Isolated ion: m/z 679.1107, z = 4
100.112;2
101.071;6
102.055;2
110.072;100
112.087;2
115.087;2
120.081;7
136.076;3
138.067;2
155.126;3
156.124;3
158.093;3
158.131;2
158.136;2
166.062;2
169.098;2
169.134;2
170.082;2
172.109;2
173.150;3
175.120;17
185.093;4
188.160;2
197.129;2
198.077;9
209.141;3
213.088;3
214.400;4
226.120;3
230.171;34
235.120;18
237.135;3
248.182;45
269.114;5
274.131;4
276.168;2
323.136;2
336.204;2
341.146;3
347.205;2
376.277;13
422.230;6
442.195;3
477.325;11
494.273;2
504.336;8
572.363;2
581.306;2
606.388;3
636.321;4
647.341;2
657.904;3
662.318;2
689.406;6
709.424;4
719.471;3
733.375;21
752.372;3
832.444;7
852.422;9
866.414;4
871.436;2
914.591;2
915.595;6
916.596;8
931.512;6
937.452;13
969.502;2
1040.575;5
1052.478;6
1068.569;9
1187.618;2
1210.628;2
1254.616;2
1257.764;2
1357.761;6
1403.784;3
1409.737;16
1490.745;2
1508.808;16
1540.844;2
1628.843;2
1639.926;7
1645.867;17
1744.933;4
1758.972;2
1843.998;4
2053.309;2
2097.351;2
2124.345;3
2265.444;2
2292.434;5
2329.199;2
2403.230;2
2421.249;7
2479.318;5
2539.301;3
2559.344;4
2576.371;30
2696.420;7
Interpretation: [TMT6plex]-HPGSFDVVHVK[TMT6plex]DANGNSFATR
Est. probability: 99%
Chemical formula: C114[13C]8H187N33[15N]2O35
Mass error: -0.0 ppm
Intensity explained: 47%
Measured neutral mass: 2712.414 Da
Residues whose order the peaks leave open: H1-D6, G15-N16
Fragment assignments: 175.120 [y(1)+], 276.168 [y(2)+], 347.205 [y(3)+], 494.273 [y(4)+], 581.306 [y(5)+], 752.372 [y(7)+], 866.414 [y(8)+], 937.452 [y(9)+], 1052.478 [y(10)+], 1409.737 [y(11)+], 1508.808 [y(12)+], 1645.867 [y(13)+], 1744.933 [y(14)+], 1843.998 [y(15)+], 969.502 [b(7)+], 1068.569 [b(8)+], 2539.301 [b(20)+], 158.093 [y(1)-NH3+], 1628.843 [y(13)-NH3+], 2329.199 [y(20)-H2O+], 852.422 [b(6)-H2O+], 1187.618 [b(9)-H2O+], 1758.972 [b(12)-H2O+], 2421.249 [b(19)-NH3+], 1210.628 [b(19)-H2O++], 1040.575 [a(8)+], 336.204 [internal VVH], 572.363 [internal VK[TMT6plex]D], 709.424 [internal HVK[TMT6plex]D], 110.072 [immonium H], 112.087 [immonium R-NH3], 120.081 [immonium F], 230.171 [whole tag]

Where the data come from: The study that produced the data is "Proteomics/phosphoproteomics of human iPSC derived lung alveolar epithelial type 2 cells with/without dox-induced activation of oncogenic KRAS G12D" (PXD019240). Species: Homo sapiens. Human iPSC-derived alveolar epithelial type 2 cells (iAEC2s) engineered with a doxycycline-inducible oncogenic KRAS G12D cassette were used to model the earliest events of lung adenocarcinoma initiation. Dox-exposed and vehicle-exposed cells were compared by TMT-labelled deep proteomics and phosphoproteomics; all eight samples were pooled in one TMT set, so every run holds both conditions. Conditions of this sample: strain: iPSC line with NKX2-1 GFP and SFTPC tdTomato reporters; material: iPSC-derived alveolar epithelial type 2 cells; genotype: doxycycline-inducible KRAS G12D in AAVS1; extract: whole proteome; tmt mix: doxycycline vs vehicle. The sample was digested using trypsin. Analysis was carried out on Q Exactive HF-X. Fragments with a clear isotope pattern were recalculated as singly charged ions.